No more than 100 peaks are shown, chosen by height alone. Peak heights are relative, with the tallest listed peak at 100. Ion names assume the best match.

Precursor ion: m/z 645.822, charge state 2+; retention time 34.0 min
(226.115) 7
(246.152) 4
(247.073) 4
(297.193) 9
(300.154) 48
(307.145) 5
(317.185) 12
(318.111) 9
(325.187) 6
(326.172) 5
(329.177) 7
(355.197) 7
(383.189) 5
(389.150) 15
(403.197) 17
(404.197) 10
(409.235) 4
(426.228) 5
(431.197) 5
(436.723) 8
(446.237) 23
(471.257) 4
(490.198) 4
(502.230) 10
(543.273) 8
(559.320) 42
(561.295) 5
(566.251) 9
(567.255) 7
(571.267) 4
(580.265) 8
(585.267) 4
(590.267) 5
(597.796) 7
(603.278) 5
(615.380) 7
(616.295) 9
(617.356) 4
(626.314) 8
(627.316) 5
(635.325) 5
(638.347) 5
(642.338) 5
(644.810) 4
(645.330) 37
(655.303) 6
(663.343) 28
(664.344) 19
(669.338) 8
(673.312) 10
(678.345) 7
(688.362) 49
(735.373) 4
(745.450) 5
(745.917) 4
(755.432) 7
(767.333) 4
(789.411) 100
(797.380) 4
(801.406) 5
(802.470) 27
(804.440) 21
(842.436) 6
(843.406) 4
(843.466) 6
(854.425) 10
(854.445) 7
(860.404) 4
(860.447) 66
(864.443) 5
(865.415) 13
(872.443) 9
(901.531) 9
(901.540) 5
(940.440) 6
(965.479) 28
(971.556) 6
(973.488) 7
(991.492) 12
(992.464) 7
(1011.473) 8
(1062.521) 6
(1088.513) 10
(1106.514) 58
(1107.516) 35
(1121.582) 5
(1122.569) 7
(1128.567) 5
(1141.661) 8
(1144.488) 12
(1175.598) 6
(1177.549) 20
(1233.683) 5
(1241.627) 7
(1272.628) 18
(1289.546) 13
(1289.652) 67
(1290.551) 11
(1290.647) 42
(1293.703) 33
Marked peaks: 789.411 = y7; 860.447 = y8; 1106.514 = y10; 688.362 = y6; 300.154 = b3; 559.320 = y5; 1107.516 = y10 13C; 446.237 = y4; 1177.549 = y11; 389.150 = internal ADMA; 991.492 = y9; 502.230 = b5; 1088.513 = y10-H2O; 318.111 = internal ADM; 580.265 = y11-H2O++; 973.488 = y9-H2O; 842.436 = y8-H2O; 431.197 = b4; 603.278 = b6; 843.406 = y8-NH3; 247.073 = internal DM; 246.152 = y2; 585.267 = b6-H2O
ID: LADMATELEAAR, very strong
PTMs: none; Formula: C53H91N15O20S; Calculated monoisotopic mass: 1289.6286 Da; Protein match: Acyl-CoA dehydrogenase, short-chain specific (CCNA_01412, A0A0H3C6G8); Organism: Caulobacter vibrioides

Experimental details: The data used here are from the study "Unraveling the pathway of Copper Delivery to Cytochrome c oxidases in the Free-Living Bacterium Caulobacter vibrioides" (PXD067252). The sample analysed here came from Caulobacter vibrioides NA1000. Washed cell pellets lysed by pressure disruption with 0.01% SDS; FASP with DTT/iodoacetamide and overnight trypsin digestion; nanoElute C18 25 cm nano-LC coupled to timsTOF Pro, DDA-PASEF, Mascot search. The sample: strain: NA1000; material: whole cells. The proteins were cleaved with trypsin. Instrument = timsTOF Pro.